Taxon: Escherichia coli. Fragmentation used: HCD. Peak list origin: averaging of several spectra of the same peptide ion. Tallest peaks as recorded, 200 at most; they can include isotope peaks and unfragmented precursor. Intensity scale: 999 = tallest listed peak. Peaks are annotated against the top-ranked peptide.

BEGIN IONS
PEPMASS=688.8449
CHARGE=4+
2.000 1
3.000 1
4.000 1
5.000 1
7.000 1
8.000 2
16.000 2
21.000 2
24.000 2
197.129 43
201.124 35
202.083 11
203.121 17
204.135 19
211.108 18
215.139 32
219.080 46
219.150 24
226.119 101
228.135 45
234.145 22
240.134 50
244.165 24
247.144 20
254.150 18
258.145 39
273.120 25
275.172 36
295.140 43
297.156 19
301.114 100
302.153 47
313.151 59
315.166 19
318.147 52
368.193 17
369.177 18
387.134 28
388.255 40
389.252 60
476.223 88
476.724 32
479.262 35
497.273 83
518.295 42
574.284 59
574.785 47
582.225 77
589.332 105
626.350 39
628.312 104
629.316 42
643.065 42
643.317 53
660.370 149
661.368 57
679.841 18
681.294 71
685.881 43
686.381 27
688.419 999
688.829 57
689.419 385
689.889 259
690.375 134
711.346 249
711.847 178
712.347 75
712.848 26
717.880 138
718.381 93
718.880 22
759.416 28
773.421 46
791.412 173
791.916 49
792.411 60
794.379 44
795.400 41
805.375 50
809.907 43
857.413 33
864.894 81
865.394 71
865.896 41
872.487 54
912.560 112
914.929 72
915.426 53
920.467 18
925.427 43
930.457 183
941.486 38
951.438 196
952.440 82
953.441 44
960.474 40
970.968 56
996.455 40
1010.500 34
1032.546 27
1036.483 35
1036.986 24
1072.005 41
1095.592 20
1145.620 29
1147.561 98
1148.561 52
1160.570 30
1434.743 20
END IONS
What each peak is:
389.252,y3
518.295,y4
589.332,y5
660.370,y6
791.412,y7
951.438,y8
476.223,y8^2
1147.561,y10
574.284,y10^2
864.894,y16^2
970.968,y18^2
1036.483,y19^2
1072.005,y20^2
497.273,b6
479.262,b6-H2O
226.119,int. PAG
240.134,int. GSL-H2O
258.145,int. GSL
313.151,int. PAGS
476.724,y8^2 13C
574.785,y10^2 13C
661.368,y6 13C
792.411,y7 13C
865.394,y16^2 13C
865.896,y16^2 13C2
952.440,y8 13C
953.441,y8 13C2
1036.986,y19^2 13C
1148.561,y10 13C
Top hit: ALPAGSLAMIVGGHSQDPVC[Carbamidomethyl]MAAENKK
P(correct): 90%
Other candidates: -
Elemental formula: C116H194N34O37S3
Intensity explained: 29%
Cleavages seen: 12 of 26
Protein match: Protein UshA (ushA, P07024)
Protein positions: 239-265